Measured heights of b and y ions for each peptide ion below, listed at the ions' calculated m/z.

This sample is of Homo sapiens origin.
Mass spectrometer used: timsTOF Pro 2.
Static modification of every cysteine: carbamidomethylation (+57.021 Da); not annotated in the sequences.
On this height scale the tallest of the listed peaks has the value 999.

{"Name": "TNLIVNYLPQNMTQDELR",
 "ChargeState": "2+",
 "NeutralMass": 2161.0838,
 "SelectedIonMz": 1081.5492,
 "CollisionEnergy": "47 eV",
 "peakList": [[216.10, 608, "b(2)"], [329.18, 402, "b(3)"], [417.25, 494, "y(3)"], [442.27, 983, "b(4)"], [532.27, 391, "y(4)"], [541.33, 798, "b(5)"], [655.38, 597, "b(6)"], [660.33, 581, "y(5)"], [761.38, 494, "y(6)"], [818.44, 999, "b(7)"], [892.42, 320, "y(7)"], [931.52, 961, "b(8)"], [1006.46, 538, "y(8)"], [1028.58, 337, "b(9)"], [1134.52, 456, "y(9)"], [1156.64, 266, "b(10)"], [1231.57, 988, "y(10)"], [1344.66, 386, "y(11)"], [1502.77, 521, "b(13)"], [1507.72, 201, "y(12)"], [1621.76, 250, "y(13)"]]}

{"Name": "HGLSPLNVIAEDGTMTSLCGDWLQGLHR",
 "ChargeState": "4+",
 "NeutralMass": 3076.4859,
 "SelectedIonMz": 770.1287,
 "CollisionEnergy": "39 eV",
 "peakList": [[395.20, 634, "b(4)"], [482.28, 626, "y(4)"], [605.34, 714, "b(6)"], [610.34, 270, "y(5)"], [621.30, 650, "y(10)^2"], [652.34, 547, "b(13)^2"], [719.38, 824, "b(7)"], [723.43, 634, "y(6)"], [771.88, 611, "y(13)^2"], [818.45, 516, "b(8)"], [837.40, 278, "y(14)^2"], [862.42, 682, "b(17)^2"], [909.51, 602, "y(7)"], [916.43, 721, "y(16)^2"], [931.54, 531, "b(9)"], [973.95, 611, "y(17)^2"], [1002.57, 373, "b(10)"], [1024.53, 341, "y(8)"], [1073.99, 999, "y(19)^2"], [1081.55, 341, "y(9)"], [1130.53, 507, "y(20)^2"], [1241.58, 357, "y(10)"]]}

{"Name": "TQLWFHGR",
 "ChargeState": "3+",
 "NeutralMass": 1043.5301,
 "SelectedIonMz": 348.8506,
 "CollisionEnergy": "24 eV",
 "peakList": [[232.14, 419, "y(2)"], [351.68, 461, "y(5)^2"], [369.20, 606, "y(3)"], [408.22, 440, "y(6)^2"], [516.27, 254, "y(4)"], [702.35, 999, "y(5)"], [815.43, 388, "y(6)"]]}

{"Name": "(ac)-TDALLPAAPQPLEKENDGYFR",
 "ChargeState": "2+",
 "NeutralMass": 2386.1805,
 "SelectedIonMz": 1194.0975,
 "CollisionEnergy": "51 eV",
 "peakList": [[330.13, 659, "b(3)"], [443.21, 999, "b(4)"], [485.25, 272, "y(3)"], [542.27, 424, "y(4)"], [556.30, 591, "b(5)"], [724.39, 507, "b(7)"], [1028.48, 209, "y(8)"], [1367.66, 141, "y(11)"], [1592.77, 497, "y(13)"]]}

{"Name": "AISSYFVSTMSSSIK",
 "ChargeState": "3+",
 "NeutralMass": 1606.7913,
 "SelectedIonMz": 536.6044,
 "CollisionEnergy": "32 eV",
 "peakList": [[434.26, 999, "y(4)"], [652.33, 453, "y(6)"], [669.32, 176, "b(6)"], [753.38, 934, "y(7)"], [840.41, 879, "y(8)"], [1086.55, 527, "y(10)"]]}

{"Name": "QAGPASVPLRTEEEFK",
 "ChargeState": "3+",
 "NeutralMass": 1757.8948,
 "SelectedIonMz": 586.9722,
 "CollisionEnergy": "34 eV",
 "peakList": [[294.18, 880, "y(2)"], [425.21, 389, "b(5)"], [574.80, 753, "y(9)^2"], [624.34, 745, "y(10)^2"], [667.85, 698, "y(11)^2"], [668.85, 785, "b(13)^2"], [703.37, 729, "y(12)^2"], [708.37, 999, "b(8)"], [780.41, 531, "y(14)^2"], [806.90, 856, "b(15)^2"], [815.93, 230, "y(15)^2"], [1148.59, 71, "y(9)"], [1247.66, 611, "y(10)"]]}

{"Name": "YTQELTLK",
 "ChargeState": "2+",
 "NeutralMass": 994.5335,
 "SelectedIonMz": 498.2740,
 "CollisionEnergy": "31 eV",
 "peakList": [[361.24, 761, "y(3)"], [474.33, 999, "y(4)"], [522.22, 410, "b(4)"], [603.37, 459, "y(5)"], [731.43, 172, "y(6)"], [832.48, 811, "y(7)"]]}

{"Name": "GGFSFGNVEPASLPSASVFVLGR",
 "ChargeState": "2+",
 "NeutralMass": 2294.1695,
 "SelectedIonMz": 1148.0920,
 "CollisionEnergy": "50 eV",
 "peakList": [[232.14, 593, "y(2)"], [345.22, 843, "y(3)"], [444.29, 640, "y(4)"], [496.22, 999, "b(5)"], [553.24, 429, "b(6)"], [667.28, 617, "b(7)"], [690.43, 484, "y(6)"], [766.35, 226, "b(8)"], [777.46, 523, "y(7)"], [895.39, 297, "b(9)"], [1032.58, 351, "y(10)"], [1063.48, 156, "b(11)"], [1145.67, 484, "y(11)"], [1150.52, 585, "b(12)"], [1232.70, 609, "y(12)"], [1263.60, 70, "b(13)"], [1400.79, 484, "y(14)"], [1529.83, 320, "y(15)"]]}

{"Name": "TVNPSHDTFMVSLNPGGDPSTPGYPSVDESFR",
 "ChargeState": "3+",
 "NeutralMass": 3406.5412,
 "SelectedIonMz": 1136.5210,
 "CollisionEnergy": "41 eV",
 "peakList": [[751.34, 333, "b(7)"], [769.86, 911, "y(14)^2"], [772.36, 999, "b(14)^2"], [932.92, 989, "y(18)^2"], [935.43, 783, "b(18)^2"], [936.44, 568, "y(8)"], [999.45, 588, "b(9)"], [1077.99, 480, "b(21)^2"], [1090.00, 607, "y(21)^2"], [1099.51, 588, "y(9)"], [1139.53, 842, "y(22)^2"], [1236.56, 137, "b(24)^2"], [1253.58, 470, "y(11)"], [1329.11, 401, "y(25)^2"], [1429.68, 705, "b(13)"], [1653.75, 88, "y(31)^2"]]}

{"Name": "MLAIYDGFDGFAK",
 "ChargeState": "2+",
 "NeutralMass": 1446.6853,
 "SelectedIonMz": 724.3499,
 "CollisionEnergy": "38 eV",
 "peakList": [[245.13, 678, "b(2)"], [316.17, 520, "b(3)"], [422.24, 759, "y(4)"], [429.25, 513, "b(4)"], [537.27, 732, "y(5)"], [592.32, 486, "b(5)"], [684.34, 602, "y(6)"], [741.36, 999, "y(7)"], [856.38, 588, "y(8)"], [1019.45, 705, "y(9)"], [1132.53, 500, "y(10)"], [1203.57, 240, "y(11)"], [1316.65, 500, "y(12)"]]}